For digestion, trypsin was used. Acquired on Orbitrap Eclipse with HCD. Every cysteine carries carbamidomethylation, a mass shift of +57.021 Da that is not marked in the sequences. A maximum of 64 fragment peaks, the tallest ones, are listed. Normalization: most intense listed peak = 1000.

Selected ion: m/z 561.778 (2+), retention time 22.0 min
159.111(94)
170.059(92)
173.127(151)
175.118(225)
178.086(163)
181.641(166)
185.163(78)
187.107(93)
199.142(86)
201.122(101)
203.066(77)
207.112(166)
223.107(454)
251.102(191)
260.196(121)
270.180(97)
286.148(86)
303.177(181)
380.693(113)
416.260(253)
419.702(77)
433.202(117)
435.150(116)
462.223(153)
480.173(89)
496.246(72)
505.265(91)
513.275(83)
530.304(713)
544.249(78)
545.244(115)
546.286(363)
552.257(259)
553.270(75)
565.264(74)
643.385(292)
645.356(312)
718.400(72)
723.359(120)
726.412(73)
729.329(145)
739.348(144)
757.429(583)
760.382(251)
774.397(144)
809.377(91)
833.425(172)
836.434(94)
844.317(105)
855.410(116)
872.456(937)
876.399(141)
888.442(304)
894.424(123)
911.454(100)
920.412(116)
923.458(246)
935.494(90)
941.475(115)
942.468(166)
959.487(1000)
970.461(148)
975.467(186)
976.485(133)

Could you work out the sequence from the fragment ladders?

Since the precursor at m/z 561.778 has charge 2+, its neutral mass is 1121.541 Da.

In the y series, reading runs from the C-terminus and begins at water plus a proton (19.018):
y1 175.118: +156.100 = R
y2 303.177: +128.059 = Q
y3 416.260: +113.083 = L/I
y4 530.304: +114.044 = N
y5 643.385: +113.081 = L/I
y6 757.429: +114.044 = N
y7 872.456: +115.027 = D
y8 959.487: +87.031 = S
Step from the final y ion to the whole peptide (MH+): 163.06 = Y

b ladder, starting at 1.007 for a proton, read from the N-terminus:
b2 251.102: +250.095 = perhaps S + Y (order unknown)
b4 480.173: +229.071 = perhaps D + N (order unknown)

The sequence assigned to this spectrum is YSDNLNLQR, and its computed mass is 1121.547 Da. These steps cannot tell L from I.

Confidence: almost certain
Assigned peaks: 175.118 = y1; 303.177 = y2; 416.260 = y3; 530.304 = y4; 643.385 = y5; 757.429 = y6; 872.456 = y7; 959.487 = y8; 251.102 = b2; 480.173 = b4; 286.148 = y2-NH3; 513.275 = y4-NH3; 941.475 = y8-H2O; 942.468 = y8-NH3; 223.107 = a2; 553.270 = precursor-NH3 2+; 203.066 = int SD